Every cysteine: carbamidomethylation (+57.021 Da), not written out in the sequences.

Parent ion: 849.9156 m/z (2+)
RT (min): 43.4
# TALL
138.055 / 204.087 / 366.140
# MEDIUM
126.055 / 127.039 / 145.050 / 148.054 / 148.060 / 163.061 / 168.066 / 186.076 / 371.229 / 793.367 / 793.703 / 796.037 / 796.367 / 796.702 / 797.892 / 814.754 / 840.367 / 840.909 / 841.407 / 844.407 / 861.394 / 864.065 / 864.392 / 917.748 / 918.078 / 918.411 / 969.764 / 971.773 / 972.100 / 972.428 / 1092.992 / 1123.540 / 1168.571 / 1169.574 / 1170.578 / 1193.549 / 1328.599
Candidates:
- KIEPELEGSSAVTSHD | long shot, 30%
Neutral mass: 1697.817 Da
Ion assignments: precursor-NH3++ = 841.407 | y13 = 1328.599 | b3 = 371.229 | precursor-H2O++ = 840.909

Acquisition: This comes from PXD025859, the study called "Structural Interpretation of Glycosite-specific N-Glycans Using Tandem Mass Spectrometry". Proteins reduced (DTT), alkylated (iodoacetamide), trypsin digested twice, desalted on C18/HLB; intact glycopeptides enriched by Oasis MAX and/or ZIC-HILIC in different orders; some treated with exoglycosidases; LC-MS/MS on Orbitrap Fusion Lumos with stepped collision energy. Sample conditions: organism: Mus musculus; material: brain; treatment: sialidase. The enzyme used for digestion was trypsin. Instrument and fragmentation method: Orbitrap Fusion Lumos, HCD.